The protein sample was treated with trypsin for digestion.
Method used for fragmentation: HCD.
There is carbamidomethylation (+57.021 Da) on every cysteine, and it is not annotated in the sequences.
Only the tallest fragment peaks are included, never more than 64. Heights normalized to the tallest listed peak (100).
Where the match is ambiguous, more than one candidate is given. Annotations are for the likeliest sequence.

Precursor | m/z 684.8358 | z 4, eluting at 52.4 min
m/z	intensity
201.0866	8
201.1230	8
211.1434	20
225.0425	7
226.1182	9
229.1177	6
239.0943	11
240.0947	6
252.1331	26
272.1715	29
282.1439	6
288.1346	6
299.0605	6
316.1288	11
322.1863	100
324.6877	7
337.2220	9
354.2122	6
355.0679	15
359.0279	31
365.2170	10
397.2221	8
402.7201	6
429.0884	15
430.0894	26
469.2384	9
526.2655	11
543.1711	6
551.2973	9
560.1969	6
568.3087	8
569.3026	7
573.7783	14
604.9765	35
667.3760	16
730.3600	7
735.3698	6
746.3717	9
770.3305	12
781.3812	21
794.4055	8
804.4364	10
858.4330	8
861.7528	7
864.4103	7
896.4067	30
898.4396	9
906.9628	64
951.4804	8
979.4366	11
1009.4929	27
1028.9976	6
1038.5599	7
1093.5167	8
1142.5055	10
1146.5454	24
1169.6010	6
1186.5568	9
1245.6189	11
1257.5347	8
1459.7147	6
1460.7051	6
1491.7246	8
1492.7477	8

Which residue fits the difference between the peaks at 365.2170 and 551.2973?
Gap 186.0803: tryptophan (W), residue mass 186.0793.

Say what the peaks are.
322.1863  y2
781.3812  y6
896.4067  y7
1009.4929  y8
1146.5454  y9
573.7783  y9^2
1245.6189  y10
1459.7147  y12
730.3600  y12^2
794.4055  y13^2
858.4330  y15^2
906.9628  y16^2
604.9765  y16^3
1028.9976  y18^2
1093.5167  y19^2
1186.5568  y20^2
252.1331  b3
365.2170  b4
551.2973  b5
337.2220  a4
201.1230  int. LD-CO
211.1434  int. PL
226.1182  int. PGA
229.1177  int. LD
288.1346  int. WE-CO
316.1288  int. WE
354.2122  int. PGAK
397.2221  int. PLW
469.2384  int. PGAKD
526.2655  int. PLWE
560.1969  int. WEED
568.3087  int. PGAKDV
770.3305  int. PLWEED

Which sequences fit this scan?
GPPLWEEDPGAKDVVHLDSEKDFR - 0.99

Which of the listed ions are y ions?
y2, y6, y7, y8, y9, y10, y12, y13, y15, y16, y18, y19 and y20.

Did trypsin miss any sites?
2; cleavage was missed after K12 and K21.

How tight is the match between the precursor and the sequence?
Calculation gives m/z 684.8371, hence an error of -1.8 ppm.